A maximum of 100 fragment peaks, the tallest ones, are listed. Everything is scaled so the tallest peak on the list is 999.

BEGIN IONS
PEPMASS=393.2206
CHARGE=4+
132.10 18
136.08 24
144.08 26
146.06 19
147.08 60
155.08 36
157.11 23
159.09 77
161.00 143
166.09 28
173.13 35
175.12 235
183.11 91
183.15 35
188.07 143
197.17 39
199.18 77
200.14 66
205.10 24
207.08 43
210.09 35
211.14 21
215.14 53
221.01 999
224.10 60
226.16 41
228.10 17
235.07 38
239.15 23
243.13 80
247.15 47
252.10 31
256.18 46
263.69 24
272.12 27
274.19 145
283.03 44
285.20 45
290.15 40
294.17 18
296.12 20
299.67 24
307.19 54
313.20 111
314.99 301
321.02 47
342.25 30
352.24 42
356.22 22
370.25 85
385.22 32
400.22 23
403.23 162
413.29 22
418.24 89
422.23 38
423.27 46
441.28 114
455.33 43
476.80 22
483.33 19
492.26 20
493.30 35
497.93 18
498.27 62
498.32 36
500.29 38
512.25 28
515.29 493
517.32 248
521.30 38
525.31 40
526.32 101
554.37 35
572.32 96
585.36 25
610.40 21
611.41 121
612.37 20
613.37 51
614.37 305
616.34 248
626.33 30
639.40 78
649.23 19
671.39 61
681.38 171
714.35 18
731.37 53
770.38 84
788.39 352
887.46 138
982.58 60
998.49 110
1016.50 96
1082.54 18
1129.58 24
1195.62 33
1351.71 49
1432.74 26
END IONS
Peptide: AGAKIIEVGDTPKDR
Reliability: 99%
Precursor error: +0.7 ppm | Backbone bonds with an ion: 10 of 14 | Precursor neutral mass: 1568.853 Da | Order taken from the database: A1-I5
Assigned peaks: 157.11: y1-H2O; 175.12: y1; 272.12: internal-VGD; 290.15: y2; 299.67: y5-H2O++; 356.22: internal-IIE; 370.25: internal-GAKI; 413.29: a5; 418.24: y3; 423.27: b5-H2O; 441.28: b5; 498.27: y4-NH3; 515.29: y4; 554.37: b6; 616.34: y5; 731.37: y6; 770.38: y7-H2O; 788.39: y7; 887.46: y8; 998.49: y9-H2O; 1016.50: y9; 1129.58: y10

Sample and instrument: The sample was sourced from Caenorhabditis elegans. Sample conditions: strain: syp-4::ha(ie29); gfp::cosa-1(meIs8); genotype: HA-tagged SYP-4, GFP-tagged COSA-1; material: meiotic nuclei from germline; time: young adult (48 hours after L1); medium: peptone-enriched nematode growth medium with E. coli OP50; treatment: bait: anti-HA antibody (SYP-4::HA); extract: anti-HA immunoprecipitation, in-gel digestion. Digestion: chymotrypsin.